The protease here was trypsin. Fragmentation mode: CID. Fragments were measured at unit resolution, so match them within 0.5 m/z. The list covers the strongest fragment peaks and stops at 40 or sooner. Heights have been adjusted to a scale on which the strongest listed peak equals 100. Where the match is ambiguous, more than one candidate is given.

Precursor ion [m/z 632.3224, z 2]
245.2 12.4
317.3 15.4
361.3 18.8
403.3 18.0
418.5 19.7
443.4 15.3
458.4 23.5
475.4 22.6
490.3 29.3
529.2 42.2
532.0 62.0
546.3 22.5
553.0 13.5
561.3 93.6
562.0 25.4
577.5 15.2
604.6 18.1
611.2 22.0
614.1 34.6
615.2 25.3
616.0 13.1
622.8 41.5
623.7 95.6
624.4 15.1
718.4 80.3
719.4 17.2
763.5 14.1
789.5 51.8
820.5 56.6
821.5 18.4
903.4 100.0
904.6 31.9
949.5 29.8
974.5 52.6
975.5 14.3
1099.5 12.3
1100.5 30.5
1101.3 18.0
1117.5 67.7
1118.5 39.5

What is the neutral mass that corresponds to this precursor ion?
Subtract 1.00728 from the m/z and multiply the result by 2: 1262.630 Da.

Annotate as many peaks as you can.
317.3 y3 | 361.3 b4 | 418.5 y4 | 443.4 y9-18(2+) | 458.4 b5-17 | 475.4 b5 | 546.3 b6 | 561.3 y11(2+) | 623.7 parent-18(2+) | 718.4 y7 | 719.4 y7 M+1 | 789.5 y8 | 903.4 y9 | 904.6 y9 M+1 | 974.5 y10 | 975.5 y10 M+1 | 1099.5 b12-18 | 1117.5 b12 | 1118.5 b12 M+1

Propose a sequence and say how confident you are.
1. AAFANANDATAVK - 0.99

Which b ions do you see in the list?
b4, b5, b6 and b12.